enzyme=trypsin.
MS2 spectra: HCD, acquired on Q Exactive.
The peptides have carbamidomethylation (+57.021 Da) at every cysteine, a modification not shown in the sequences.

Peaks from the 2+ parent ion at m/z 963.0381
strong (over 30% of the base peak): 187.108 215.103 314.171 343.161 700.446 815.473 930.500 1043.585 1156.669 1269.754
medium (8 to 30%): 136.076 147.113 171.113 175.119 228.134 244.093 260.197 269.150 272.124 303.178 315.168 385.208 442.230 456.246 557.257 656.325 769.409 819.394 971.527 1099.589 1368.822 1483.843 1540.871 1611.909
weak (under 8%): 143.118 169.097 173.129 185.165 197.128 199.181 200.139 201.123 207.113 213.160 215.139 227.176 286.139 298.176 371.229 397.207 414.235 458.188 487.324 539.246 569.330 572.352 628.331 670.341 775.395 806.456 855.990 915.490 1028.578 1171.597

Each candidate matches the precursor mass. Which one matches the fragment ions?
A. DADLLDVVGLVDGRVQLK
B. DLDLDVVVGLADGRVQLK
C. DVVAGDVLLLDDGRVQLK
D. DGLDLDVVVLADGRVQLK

C, namely DVVAGDVLLLDDGRVQLK.

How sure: high, 99%
Interpreted peaks: internal VA-28 143.118, y1 147.113, internal VA 171.113, internal VL-28 185.165, a2 187.108, internal LL-28 199.181, internal VQ-28 200.139, internal VL 213.160, b2 215.103, internal LL 227.176, internal VQ 228.134, internal AGD 244.093, y2 260.197, internal GDV 272.124, b3 314.171, internal VAGD 343.161, y3-17 371.229, b4 385.208, a5 414.235, b5 442.230, y4 487.324, b6-18 539.246, b6 557.257, a7 628.331, b7 656.325, y6 700.446, b8 769.409, y15(2+) 806.456, y7 815.473, y16(2+) 855.990, y8 930.500, y9 1043.585, y10 1156.669, y11 1269.754, y12 1368.822, y13 1483.843, y14 1540.871, y15 1611.909